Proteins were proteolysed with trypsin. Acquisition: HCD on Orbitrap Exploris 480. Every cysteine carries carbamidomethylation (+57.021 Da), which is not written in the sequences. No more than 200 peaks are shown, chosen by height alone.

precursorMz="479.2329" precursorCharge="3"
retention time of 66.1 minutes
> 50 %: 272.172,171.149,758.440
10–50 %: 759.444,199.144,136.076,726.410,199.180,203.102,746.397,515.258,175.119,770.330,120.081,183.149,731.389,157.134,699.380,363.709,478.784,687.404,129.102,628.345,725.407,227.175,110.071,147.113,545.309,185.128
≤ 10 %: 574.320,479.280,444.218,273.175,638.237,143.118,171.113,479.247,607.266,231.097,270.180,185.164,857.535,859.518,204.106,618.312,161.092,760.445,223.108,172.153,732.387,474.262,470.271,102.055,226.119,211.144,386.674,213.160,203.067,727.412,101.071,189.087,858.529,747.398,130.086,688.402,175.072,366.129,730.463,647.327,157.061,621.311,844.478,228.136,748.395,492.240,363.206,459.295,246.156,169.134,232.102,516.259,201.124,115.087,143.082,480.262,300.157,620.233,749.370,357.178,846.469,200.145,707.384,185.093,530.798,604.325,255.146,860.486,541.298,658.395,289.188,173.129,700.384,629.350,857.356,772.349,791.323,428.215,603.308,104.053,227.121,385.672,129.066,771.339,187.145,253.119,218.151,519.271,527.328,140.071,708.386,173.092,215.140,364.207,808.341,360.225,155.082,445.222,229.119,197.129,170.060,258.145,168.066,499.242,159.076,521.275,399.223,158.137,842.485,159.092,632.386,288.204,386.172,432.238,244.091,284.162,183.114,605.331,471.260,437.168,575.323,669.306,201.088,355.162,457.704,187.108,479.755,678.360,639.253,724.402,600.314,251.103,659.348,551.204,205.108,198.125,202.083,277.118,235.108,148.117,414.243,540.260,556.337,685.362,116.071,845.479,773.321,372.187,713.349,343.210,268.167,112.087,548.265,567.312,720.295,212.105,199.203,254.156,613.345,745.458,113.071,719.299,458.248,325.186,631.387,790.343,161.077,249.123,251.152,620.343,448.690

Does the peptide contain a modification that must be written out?
No modifications to list.

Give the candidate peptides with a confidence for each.
SDYANSVALAGDPR (99%)

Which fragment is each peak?
112.087 is R-NH3 immonium | 136.076 is Y immonium | 175.072 is a2 | 175.119 is y1 | 203.067 is b2 | 244.091 is int(AGD) | 255.146 is y2-NH3 | 258.145 is int(SVA) | 272.172 is y2 | 273.175 is y2 13C | 357.178 is int(LAGD) | 366.129 is b3 | 372.187 is int(ANSV) | 437.168 is b4 | 444.218 is y4 | 445.222 is y4 13C | 515.258 is y5 | 516.259 is y5 13C | 551.204 is b5 | 620.233 is b6-H2O | 628.345 is y6 | 629.350 is y6 13C | 638.237 is b6 | 699.380 is y7 | 700.384 is y7 13C | 719.299 is b7-H2O | 790.343 is b8-H2O | 791.323 is b8-NH3 | 808.341 is b8
Another precursor seems to contribute: VVALDVAAAK (2+), giving 147.113 is y1 | 199.144 is b2 | 218.151 is y2 | 270.180 is b3 | 289.188 is y3 | 360.225 is y4 | 459.295 is y5 | 574.320 is y6 | 687.404 is y7 | 758.440 is y8